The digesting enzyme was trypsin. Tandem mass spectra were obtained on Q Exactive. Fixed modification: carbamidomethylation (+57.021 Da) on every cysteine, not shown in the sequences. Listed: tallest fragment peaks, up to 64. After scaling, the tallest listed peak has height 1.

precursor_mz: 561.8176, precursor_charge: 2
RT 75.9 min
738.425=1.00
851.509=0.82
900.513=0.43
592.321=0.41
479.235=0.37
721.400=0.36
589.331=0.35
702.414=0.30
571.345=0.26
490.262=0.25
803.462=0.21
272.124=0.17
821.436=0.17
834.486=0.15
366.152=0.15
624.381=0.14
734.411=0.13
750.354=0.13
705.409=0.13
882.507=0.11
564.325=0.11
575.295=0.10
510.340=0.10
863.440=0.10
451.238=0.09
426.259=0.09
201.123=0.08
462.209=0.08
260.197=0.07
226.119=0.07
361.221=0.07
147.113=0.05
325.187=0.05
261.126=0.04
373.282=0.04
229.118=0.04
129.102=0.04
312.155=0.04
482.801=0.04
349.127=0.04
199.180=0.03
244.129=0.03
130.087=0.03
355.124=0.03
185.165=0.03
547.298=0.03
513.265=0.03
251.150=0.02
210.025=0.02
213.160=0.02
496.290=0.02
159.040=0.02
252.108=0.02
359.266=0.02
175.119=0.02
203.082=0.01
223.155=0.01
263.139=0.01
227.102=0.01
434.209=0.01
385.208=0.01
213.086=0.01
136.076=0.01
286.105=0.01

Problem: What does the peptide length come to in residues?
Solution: The peptide has 9 residues.

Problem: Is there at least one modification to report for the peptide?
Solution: Reportable modification: yes; carbamylation on the N-terminus.

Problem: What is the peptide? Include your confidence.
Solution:
- (+43.01)-DLLNNHILK [good]

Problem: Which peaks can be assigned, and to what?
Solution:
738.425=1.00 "y6"
851.509=0.82 "y7"
900.513=0.43 "?"
592.321=0.41 "?"
479.235=0.37 "internal LNNH"
721.400=0.36 "y6-NH3"
589.331=0.35 "?"
702.414=0.30 "?"
571.345=0.26 "?"
490.262=0.25 "?"
803.462=0.21 "?"
272.124=0.17 "b2"
821.436=0.17 "?"
834.486=0.15 "y7-NH3"
366.152=0.15 "internal NNH"
624.381=0.14 "y5"
734.411=0.13 "?"
750.354=0.13 "b6"
705.409=0.13 "?"
882.507=0.11 "?"
564.325=0.11 "?"
575.295=0.10 "?"
510.340=0.10 "y4"
863.440=0.10 "b7"
451.238=0.09 "?"
426.259=0.09 "y7++"
201.123=0.08 "?"
462.209=0.08 "?"
260.197=0.07 "y2"
226.119=0.07 "?"
361.221=0.07 "?"
147.113=0.05 "y1"
325.187=0.05 "?"
261.126=0.04 "?"
373.282=0.04 "y3"
229.118=0.04 "?"
129.102=0.04 "y1-H2O"
312.155=0.04 "?"
482.801=0.04 "y8++"
349.127=0.04 "?"
199.180=0.03 "?"
244.129=0.03 "a2"
130.087=0.03 "y1-NH3"
355.124=0.03 "?"
185.165=0.03 "?"
547.298=0.03 "?"
513.265=0.03 "?"
251.150=0.02 "internal HI"
210.025=0.02 "?"
213.160=0.02 "?"
496.290=0.02 "?"
159.040=0.02 "b1"
252.108=0.02 "internal NH"
359.266=0.02 "?"
175.119=0.02 "?"
203.082=0.01 "?"
223.155=0.01 "internal HI-CO"
263.139=0.01 "?"
227.102=0.01 "?"
434.209=0.01 "?"
385.208=0.01 "b3"
213.086=0.01 "?"
136.076=0.01 "?"
286.105=0.01 "?"

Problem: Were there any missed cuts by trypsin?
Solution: No missed sites.

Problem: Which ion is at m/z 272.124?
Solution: m/z 272.124 = b2; the first 2 residues (DL), charge 1+.

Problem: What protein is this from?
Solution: Transforming growth factor-beta-induced protein ig-h3 (TGFBI, Q15582), residues 305 to 313.